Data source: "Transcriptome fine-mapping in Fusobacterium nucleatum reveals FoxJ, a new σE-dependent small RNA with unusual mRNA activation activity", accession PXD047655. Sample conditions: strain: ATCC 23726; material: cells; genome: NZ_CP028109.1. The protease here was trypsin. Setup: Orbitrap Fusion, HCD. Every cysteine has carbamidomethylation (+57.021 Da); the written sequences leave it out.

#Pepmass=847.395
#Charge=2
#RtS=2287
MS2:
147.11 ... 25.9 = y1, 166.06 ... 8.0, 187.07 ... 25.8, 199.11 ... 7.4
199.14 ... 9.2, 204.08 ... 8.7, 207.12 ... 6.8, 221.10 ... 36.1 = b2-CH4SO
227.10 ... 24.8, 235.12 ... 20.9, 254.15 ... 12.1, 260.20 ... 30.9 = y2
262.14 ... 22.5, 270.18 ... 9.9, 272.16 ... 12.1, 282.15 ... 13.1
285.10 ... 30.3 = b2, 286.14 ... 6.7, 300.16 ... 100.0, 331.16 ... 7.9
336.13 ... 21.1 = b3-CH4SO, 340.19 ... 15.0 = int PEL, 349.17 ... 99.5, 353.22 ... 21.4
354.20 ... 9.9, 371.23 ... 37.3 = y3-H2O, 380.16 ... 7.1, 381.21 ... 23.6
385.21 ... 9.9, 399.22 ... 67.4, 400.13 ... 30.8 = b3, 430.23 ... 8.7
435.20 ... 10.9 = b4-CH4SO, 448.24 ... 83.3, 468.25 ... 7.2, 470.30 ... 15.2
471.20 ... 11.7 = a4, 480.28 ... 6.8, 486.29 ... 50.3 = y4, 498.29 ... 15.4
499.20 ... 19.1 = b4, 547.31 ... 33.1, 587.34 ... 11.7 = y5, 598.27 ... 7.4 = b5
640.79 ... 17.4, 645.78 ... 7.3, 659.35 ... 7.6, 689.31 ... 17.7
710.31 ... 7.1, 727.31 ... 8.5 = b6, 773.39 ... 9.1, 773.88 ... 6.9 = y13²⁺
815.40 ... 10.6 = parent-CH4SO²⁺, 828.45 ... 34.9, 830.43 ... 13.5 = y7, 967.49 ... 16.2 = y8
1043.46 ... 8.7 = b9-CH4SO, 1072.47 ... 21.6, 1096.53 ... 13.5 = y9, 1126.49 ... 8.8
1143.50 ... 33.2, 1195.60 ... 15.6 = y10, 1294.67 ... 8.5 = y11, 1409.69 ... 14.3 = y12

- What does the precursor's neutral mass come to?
  Computed: 1692.775 Da. Method: (m/z − 1.00728) × 2.

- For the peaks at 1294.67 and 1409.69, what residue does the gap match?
  It works out to 115.02, which fits aspartate (D) (residue mass 115.03).

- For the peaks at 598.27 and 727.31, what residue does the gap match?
  The spacing of 129.04 matches glutamate (E), whose residue mass is 129.04.

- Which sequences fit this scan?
  M(ox)HDVVEHNETPELK [confident, 99%]

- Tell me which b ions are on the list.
  b2, b3, b4, b5 and b6.

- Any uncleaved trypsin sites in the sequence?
  Missed cleavages: none.